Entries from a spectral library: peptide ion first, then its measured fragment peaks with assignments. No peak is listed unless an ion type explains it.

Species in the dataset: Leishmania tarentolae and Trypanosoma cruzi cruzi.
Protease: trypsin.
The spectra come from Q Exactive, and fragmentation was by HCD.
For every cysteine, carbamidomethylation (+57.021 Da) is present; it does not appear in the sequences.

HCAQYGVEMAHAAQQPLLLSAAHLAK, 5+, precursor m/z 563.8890
{199.180, 210} [LL-28 internal] {200.103, 65} [AQ internal] {201.124, 63} [y2-17]
{211.144, 337} [PL internal] {218.150, 73} [y2] {227.175, 75} [LL internal]
{249.101, 127} [b4^2+] {298.097, 399} [b2] {322.190, 57} [AHL internal]
{324.228, 165} [PLL internal] {331.234, 88} [y3] {351.124, 149} [b3-18]
{359.144, 83} [b6^2+] {360.136, 56} [CAQ internal] {367.172, 94} [SAAH internal]
{369.134, 225} [b3] {378.572, 48} [y11^3+] {405.744, 73} [y8^2+]
{462.292, 51} [y9^2+] {468.295, 122} [y4] {469.195, 110} [a4]
{497.193, 999} [b4] {539.332, 149} [y5] {567.354, 124} [y11^2+]
{593.343, 121} [y6-17] {610.368, 180} [y6] {660.256, 103} [b5]
{697.400, 757} [y7] {700.253, 115} [b6-17] {713.804, 84} [b13^2+]
{717.277, 380} [b6] {777.837, 123} [b14^2+] {810.485, 579} [y8]
{816.344, 54} [b7] {841.865, 75} [b15^2+] {923.570, 455} [y9]
{1036.653, 87} [y10] {1133.709, 163} [y11]
Estimated confidence: firm

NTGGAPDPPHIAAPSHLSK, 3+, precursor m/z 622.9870
{129.066, 235} [GA internal] {129.102, 119} [y1-18] {143.081, 504} [AA internal]
{159.077, 78} [TG internal] {185.092, 69} [PS internal] {186.088, 67} [GGA internal]
{188.103, 906} [a2] {198.087, 157} [b2-18] {199.072, 155} [b2-17]
{213.087, 420} [PD internal] {216.098, 975} [b2] {223.156, 84} [HI-28 internal]
{234.145, 308} [y2] {235.119, 109} [PH internal] {251.150, 98} [HI internal]
{255.108, 89} [b3-18] {273.118, 64} [b3] {287.135, 108} [TGGA internal]
{312.130, 101} [b4-18] {313.112, 130} [b4-17] {330.141, 153} [b4]
{332.171, 95} [PPH internal] {347.228, 186} [y3] {373.184, 75} [a5]
{383.167, 188} [b5-18] {384.150, 149} [b5-17] {401.178, 114} [b5]
{445.257, 118} [PPHI internal] {530.799, 126} [y10^2+] {544.253, 100} [PDPPH internal]
{587.330, 68} [PPHIAA internal] {595.247, 62} [b7-18] {627.851, 999} [y12^2+]
{668.373, 286} [y6] {733.893, 195} [y14^2+] {739.410, 183} [y7]
{810.449, 388} [y8] {826.434, 133} [y17^2+] {826.932, 154} [y17^2+ isotope]
{923.530, 207} [y9] {1060.591, 81} [y10] {1157.646, 191} [y11]
{1254.692, 107} [y12]
Estimated confidence: firm

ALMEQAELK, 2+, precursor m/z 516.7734
{84.045, 28} [immonium E-18] {84.081, 44} [immonium K-17] {86.097, 688} [immonium L/I]
{101.071, 41} [immonium Q] {102.055, 16} [immonium E] {104.053, 340} [immonium M]
{129.102, 62} [y1-18] {130.086, 52} [y1-17] {147.113, 93} [y1]
{157.134, 999} [a2] {185.128, 310} [b2] {200.103, 14} [QA internal]
{201.087, 27} [AE internal] {217.137, 54} [LM-28 internal] {233.095, 59} [ME-28 internal]
{240.098, 16} [EQ-18 internal] {242.185, 14} [y2-18] {245.131, 21} [LM internal]
{258.109, 16} [EQ internal] {260.197, 95} [y2] {261.090, 62} [ME internal]
{311.135, 22} [EQA-18 internal] {316.167, 13} [b3] {329.146, 34} [EQA internal]
{371.228, 26} [y3-18] {389.148, 45} [MEQ internal] {389.239, 26} [y3]
{442.231, 15} [QAEL internal] {458.188, 18} [EQAE internal] {460.185, 29} [MEQA internal]
{460.275, 67} [y4] {570.324, 26} [y5-18] {571.311, 42} [y5-17]
{588.335, 91} [y5] {699.368, 48} [y6-18] {717.378, 183} [y6]
{848.418, 292} [y7] {961.501, 11} [y8]
Estimated confidence: firm

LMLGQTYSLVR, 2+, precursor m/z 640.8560
{101.071, 107} [immonium Q] {104.053, 70} [immonium M] {136.076, 95} [immonium Y]
{143.118, 92} [LG-28 internal] {171.113, 83} [LG internal] {175.119, 155} [y1]
{186.086, 25} [GQ internal] {217.137, 999} [a2] {245.132, 687} [b2]
{257.160, 15} [y2-17] {274.188, 39} [y2] {287.135, 16} [GQT internal]
{299.171, 69} [LGQ internal] {302.154, 31} [MLG internal] {358.215, 32} [b3]
{387.272, 43} [y3] {400.220, 17} [LGQT internal] {424.735, 25} [y7-18^2+]
{430.214, 15} [MLGQ internal] {453.244, 16} [y8-18^2+] {474.303, 127} [y4]
{637.366, 174} [y5] {720.401, 20} [y6-18] {738.415, 307} [y6]
{848.466, 16} [y7-18] {849.447, 26} [y7-17] {866.472, 136} [y7]
{905.478, 26} [y8-18] {906.467, 70} [y8-17] {923.494, 697} [y8]
{1019.558, 40} [y9-17] {1036.578, 585} [y9] {1167.616, 59} [y10]
Estimated confidence: firm

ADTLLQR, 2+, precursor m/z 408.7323
{74.061, 382} [immonium T] {84.045, 133} [immonium Q-17] {86.097, 263} [immonium L/I]
{88.040, 49} [immonium D] {101.071, 29} [immonium Q] {112.087, 19} [immonium R-17]
{158.092, 21} [y1-17] {159.077, 353} [a2] {175.119, 340} [y1]
{187.071, 381} [b2] {187.144, 318} [TL-28 internal] {189.087, 31} [DT-28 internal]
{197.129, 91} [TL-18 internal] {199.072, 25} [DT-18 internal] {199.180, 15} [LL-28 internal]
{215.139, 100} [TL internal] {217.082, 42} [DT internal] {227.176, 14} [LL internal]
{242.150, 44} [LQ internal] {270.108, 159} [b3-18] {286.151, 83} [y2-17]
{288.119, 194} [b3] {303.178, 284} [y2] {306.696, 16} [y5-18^2+]
{364.208, 59} [y6-18^2+] {373.208, 18} [a4] {383.192, 38} [b4-18]
{399.237, 56} [y3-17] {401.202, 15} [b4] {416.262, 999} [y3]
{512.320, 16} [y4-17] {529.347, 341} [y4] {612.385, 14} [y5-18]
{630.394, 352} [y5] {727.412, 39} [y6-18] {745.419, 53} [y6]
Estimated confidence: firm